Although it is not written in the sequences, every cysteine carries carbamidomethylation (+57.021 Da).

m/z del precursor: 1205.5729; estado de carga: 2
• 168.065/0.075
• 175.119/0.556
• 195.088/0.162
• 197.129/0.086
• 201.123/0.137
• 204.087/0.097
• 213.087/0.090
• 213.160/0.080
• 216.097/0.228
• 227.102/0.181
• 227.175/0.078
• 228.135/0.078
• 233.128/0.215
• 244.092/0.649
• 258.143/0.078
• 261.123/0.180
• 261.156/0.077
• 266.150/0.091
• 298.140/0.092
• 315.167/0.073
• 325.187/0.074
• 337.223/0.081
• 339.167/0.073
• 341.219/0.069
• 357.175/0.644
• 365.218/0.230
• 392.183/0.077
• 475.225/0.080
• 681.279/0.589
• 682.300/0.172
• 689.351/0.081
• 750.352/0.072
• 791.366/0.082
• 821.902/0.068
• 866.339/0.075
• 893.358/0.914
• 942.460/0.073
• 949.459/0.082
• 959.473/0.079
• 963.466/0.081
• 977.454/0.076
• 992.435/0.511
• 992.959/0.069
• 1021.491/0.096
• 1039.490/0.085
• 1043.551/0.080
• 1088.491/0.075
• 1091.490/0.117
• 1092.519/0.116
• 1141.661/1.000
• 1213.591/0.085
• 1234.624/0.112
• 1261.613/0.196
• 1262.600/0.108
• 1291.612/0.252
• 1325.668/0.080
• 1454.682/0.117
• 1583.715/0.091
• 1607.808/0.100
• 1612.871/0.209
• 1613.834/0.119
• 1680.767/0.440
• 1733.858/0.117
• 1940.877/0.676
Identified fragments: [(175.12, "y1"), (681.28, "y5"), (893.36, "y7"), (992.44, "y8"), (1091.49, "y9"), (1291.61, "y11"), (1454.68, "y12"), (1583.72, "y13"), (1680.77, "y14"), (1940.88, "y16"), (244.09, "b2"), (357.18, "b3"), (339.17, "b3-H2O"), (216.10, "a2"), (197.13, "internal-VP"), (201.12, "internal-SL"), (213.09, "internal-PD"), (213.16, "internal-LV"), (227.10, "internal-PE"), (227.18, "internal-IL"), (233.13, "internal-PY-CO"), (261.12, "internal-PY"), (689.35, "internal-PEYSLV")]
Assignment: NEILPYPEYSLVVPDSCCVR (very high, 99%)
Theoretical neutral mass: 2409.1345 Da; Explained intensity: 59%; Cleavages seen: 12 of 19; Protein match: Tetraspanin (A0A3Q0KCI4); Taxon: Schistosoma mansoni

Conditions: The sample was taken from Schistosoma mansoni. Recorded for this sample: material: male head; time: adult, 45 days after mouse infection; sex: male. Peptides were generated by digestion with trypsin.